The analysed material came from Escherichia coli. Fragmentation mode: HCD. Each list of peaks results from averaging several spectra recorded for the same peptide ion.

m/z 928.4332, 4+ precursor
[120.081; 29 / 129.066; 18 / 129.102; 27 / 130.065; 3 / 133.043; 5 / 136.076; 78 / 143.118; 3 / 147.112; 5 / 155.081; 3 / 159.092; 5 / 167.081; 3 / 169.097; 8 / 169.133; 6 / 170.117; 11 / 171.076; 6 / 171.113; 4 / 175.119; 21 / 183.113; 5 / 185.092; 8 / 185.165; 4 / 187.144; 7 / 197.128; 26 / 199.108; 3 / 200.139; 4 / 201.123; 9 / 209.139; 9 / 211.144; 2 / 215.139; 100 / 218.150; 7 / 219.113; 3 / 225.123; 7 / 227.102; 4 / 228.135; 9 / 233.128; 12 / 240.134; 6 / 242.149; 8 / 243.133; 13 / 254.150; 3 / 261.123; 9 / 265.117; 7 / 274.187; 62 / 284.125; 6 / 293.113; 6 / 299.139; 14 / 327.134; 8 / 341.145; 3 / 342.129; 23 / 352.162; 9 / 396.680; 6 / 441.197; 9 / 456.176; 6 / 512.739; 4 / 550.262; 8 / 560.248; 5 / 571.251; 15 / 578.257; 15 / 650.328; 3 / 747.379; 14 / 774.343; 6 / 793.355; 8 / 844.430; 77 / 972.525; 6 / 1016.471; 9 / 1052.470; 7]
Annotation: 175.119 (y(1)) | 274.187 (y(2)) | 650.328 (y(5)) | 747.379 (y(6)) | 844.430 (y(7)) | 972.525 (y(8)) | 225.123 (b(2)) | 1016.471 (b(9)) | 197.128 (a(2)) | 200.139 (int. IN-CO) | 211.144 (int. IP) | 215.139 (int. EI-CO) | 228.135 (int. IN) | 233.128 (int. PY-CO) | 243.133 (int. EI) | 261.123 (int. PY) | 265.117 (int. TY) | 293.113 (int. YE) | 299.139 (int. YY-CO) | 327.134 (int. YY) | 342.129 (int. PDE) | 352.162 (int. HVD) | 441.197 (int. PDEV) | 456.176 (int. YYE) | 571.251 (int. PPFND) | 578.257 (int. PDEVH) | 120.081 (F immonium) | 133.043 (C(cam) immonium) | 136.076 (Y immonium)
Best candidate: E[-18.0106]IPDEVHVDPYLC[+57.0215]TYYYEINN[+0.9840]QKPPFNDVR
Match probability: 50%
Not ruled out: E[-18.0106]IPDEVHVDPYLC[+57.0215]TYYYEIN[+0.9840]NQKPPFNDVR, probability 40%
From protein: Periplasmic oligopeptide-binding protein OppA (oppA, P23843)
Position in protein: 285-314